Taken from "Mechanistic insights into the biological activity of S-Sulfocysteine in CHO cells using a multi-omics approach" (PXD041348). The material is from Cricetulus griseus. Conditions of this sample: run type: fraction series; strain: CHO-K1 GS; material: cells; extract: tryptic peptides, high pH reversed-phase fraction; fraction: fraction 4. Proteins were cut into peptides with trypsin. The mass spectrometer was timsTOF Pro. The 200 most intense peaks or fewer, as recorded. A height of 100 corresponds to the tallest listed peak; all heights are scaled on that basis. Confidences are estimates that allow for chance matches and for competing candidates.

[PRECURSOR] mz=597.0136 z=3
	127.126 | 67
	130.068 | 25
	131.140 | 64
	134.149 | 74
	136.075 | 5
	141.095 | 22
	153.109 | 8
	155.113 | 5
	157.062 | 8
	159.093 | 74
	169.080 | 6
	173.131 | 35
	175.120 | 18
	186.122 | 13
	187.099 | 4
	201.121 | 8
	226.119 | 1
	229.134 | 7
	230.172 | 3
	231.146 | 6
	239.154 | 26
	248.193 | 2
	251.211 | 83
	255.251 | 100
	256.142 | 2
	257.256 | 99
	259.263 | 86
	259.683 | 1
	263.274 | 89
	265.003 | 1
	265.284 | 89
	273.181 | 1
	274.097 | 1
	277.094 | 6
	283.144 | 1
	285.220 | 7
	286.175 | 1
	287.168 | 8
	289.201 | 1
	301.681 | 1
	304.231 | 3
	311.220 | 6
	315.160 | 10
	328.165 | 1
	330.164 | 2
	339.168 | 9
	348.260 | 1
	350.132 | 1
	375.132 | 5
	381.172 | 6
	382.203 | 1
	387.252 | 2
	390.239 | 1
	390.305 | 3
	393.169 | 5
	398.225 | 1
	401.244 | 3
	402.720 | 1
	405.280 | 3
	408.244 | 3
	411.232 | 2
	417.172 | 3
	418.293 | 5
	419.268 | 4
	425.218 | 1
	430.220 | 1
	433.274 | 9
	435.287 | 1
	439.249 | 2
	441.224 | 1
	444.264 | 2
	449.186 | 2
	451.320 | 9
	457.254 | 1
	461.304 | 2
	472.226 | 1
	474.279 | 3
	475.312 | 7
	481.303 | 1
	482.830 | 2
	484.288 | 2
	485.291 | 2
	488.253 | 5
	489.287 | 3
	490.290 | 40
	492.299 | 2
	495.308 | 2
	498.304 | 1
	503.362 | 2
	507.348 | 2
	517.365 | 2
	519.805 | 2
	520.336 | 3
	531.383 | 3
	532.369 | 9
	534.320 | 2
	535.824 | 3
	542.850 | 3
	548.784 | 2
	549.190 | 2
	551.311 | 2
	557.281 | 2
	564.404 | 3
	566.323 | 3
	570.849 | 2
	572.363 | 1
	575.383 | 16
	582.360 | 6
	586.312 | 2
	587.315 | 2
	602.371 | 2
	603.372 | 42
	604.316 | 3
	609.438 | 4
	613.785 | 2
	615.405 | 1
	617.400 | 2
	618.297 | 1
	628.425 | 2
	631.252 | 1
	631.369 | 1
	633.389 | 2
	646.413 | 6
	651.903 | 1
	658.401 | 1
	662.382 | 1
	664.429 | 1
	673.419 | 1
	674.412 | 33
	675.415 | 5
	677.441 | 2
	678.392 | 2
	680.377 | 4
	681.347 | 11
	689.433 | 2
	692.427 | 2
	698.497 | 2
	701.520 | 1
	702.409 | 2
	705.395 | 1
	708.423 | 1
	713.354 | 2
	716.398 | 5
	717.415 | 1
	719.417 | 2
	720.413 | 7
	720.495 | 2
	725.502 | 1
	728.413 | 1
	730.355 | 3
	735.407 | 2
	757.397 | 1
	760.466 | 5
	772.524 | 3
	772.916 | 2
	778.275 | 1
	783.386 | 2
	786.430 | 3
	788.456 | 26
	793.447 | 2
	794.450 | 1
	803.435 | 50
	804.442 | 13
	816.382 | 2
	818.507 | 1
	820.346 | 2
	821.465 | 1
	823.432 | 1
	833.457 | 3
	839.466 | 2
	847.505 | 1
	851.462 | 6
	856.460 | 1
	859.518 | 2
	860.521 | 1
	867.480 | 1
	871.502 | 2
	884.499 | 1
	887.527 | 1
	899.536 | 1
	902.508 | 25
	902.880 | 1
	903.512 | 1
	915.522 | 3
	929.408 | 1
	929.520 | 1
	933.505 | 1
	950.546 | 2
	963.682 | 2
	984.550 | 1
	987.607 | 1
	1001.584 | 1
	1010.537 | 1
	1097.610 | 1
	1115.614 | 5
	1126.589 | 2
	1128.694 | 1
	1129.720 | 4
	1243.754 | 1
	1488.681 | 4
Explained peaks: 175.120: y(1), 474.279: y(3), 716.398: y(5), 803.435: y(6), 902.508: y(7), 1001.584: y(8), 1115.614: y(9), 433.274: b(1), 490.290: b(2), 603.372: b(3), 674.412: b(4), 788.456: b(5), 887.527: b(6), 457.254: y(3)-NH3, 229.134: y(3)-NH3++, 884.499: y(7)-H2O, 984.550: y(8)-NH3, 1097.610: y(9)-H2O, 405.280: a(1), 575.383: a(3), 646.413: a(4), 286.175: internal VVS, 330.164: internal SLE, 159.093: Imm-W, 127.126: tag reporter, 131.140: tag reporter, 134.149: tag reporter, 675.415: b(4) isotope, 804.442: y(6) isotope, 903.512: y(7) isotope
Best candidate: (+304.21)-QGLANVVSLEWLR
Confidence: 0.99
Not ruled out: none
Chemical formula: C75[13C]7H134N20[15N]2O22
Calculated mass: 1788.0219 Da
Share of listed intensity explained: 36%
Measured neutral mass: 1788.019 Da